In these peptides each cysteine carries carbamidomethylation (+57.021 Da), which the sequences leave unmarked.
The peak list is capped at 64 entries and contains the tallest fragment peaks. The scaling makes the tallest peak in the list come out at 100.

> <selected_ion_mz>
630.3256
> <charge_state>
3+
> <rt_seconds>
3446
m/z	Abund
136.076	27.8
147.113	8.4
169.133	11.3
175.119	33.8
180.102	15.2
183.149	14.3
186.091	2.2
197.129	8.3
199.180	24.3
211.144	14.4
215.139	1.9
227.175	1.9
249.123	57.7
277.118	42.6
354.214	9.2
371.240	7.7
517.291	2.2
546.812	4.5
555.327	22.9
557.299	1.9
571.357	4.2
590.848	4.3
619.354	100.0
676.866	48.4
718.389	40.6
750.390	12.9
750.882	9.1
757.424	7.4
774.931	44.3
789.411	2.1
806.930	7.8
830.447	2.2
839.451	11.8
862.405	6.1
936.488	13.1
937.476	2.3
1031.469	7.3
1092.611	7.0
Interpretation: FELM[Oxidation]DGAPVRGESIPVR
Confidence: almost certain, 99%
Elemental formula: C82H133N23O26S; Error: +2.0 ppm; Cleavages seen: 10 of 16; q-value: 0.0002; Taxon: Arabidopsis thaliana; Order taken from the database: F1-E2, P8-R10, G11-E12, S13-I14, P15-V16
Fragment annotation: 175.119 = y1 +R, 371.240 = y3 +PV, 571.357 = y5 +SI, 757.424 = y7 +GE, 555.327 = y10++ +PVR, 590.848 = y11++ +A, 619.354 = y12++ +G, 676.866 = y13++ +D, 750.390 = y14++ +M[Oxidation], 806.930 = y15++ +L, 277.118 = b2 +FE, 354.214 = y3-NH3, 1092.611 = y10-NH3, 546.812 = y10-NH3++, 718.389 = y14-CH4SO++, 774.931 = y15-CH4SO++, 249.123 = a2, 169.133 = internal-PV-CO, 183.149 = internal-IP-CO, 197.129 = internal-PV, 211.144 = internal-IP

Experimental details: Origin (species): Arabidopsis thaliana. Experimental condition: strain: Col-0; material: roots; treatment: naphthyl acetic acid; dose: 5 µM; time: 3 days after treatment (17 days growth); medium: 0.3x Murashige and Skoog, 1% sucrose, liquid; extract: anti-GFP co-immunoprecipitation of crosslinked microsomes. The sample was digested using trypsin. Data acquired on Q Exactive.